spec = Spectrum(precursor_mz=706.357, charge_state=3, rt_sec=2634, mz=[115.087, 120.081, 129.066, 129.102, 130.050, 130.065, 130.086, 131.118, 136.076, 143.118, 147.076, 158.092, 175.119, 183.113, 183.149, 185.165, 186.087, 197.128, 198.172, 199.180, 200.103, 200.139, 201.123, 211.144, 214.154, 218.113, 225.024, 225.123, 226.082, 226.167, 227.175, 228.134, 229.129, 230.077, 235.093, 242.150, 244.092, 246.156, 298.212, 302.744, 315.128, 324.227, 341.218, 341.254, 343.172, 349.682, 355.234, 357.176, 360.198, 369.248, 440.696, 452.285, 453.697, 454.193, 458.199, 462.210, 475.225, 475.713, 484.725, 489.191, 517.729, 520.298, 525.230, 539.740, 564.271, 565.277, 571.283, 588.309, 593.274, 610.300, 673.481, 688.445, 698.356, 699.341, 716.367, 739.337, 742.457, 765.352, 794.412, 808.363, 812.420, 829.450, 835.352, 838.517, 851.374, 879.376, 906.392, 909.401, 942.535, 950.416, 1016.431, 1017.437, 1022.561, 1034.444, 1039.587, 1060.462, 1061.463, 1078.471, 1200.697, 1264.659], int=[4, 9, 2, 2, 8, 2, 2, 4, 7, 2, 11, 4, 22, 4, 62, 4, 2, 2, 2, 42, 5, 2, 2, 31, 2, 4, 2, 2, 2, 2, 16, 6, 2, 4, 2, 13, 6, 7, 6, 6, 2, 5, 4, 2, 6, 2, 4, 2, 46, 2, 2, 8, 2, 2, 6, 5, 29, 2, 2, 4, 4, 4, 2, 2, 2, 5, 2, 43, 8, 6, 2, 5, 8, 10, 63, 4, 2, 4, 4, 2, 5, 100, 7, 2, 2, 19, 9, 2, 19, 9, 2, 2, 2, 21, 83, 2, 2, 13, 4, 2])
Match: IIAATIENAQPILQIDNAR with an iron(III) ion in place of three protons (+52.911 Da); the site is not settled
Posterior probability: 90%
Close rivals: none found
Protein match: Keratin, type I cytoskeletal 16 (KRT16, P08779)
Residues: 178-196
Observed mass: 2116.049 Da
What each peak is:
175.119 y1
246.156 y2
360.198 y3
475.225 y4
588.309 y5
716.367 y6
829.450 y7
942.535 y8
1039.587 y9
520.298 y9 2+
227.175 b2
298.212 b3
369.248 b4
879.376 b8
950.416 b9
1078.471 b10
158.092 y1-NH3
229.129 y2-NH3
343.172 y3-NH3
458.199 y4-NH3
571.283 y5-NH3
698.356 y6-H2O
699.341 y6-NH3
349.682 y6-H2O 2+
812.420 y7-NH3
1022.561 y9-NH3
452.285 b5-H2O
1060.462 b10-H2O
199.180 a2
341.254 a4
183.149 int. PI-CO
186.087 int. NA
200.103 int. AQ
211.144 int. PI
214.154 int. LQ-CO
230.077 int. DN
242.150 int. LQ
324.227 int. PIL
355.234 int. ILQ
357.176 int. QID
1061.463 b10-H2O iso1

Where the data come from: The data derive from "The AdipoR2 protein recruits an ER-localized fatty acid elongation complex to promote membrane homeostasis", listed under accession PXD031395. Organisms in this study: Caenorhabditis elegans and Homo sapiens. Proteins were subjected to digestion with trypsin. Fragmentation technique: HCD.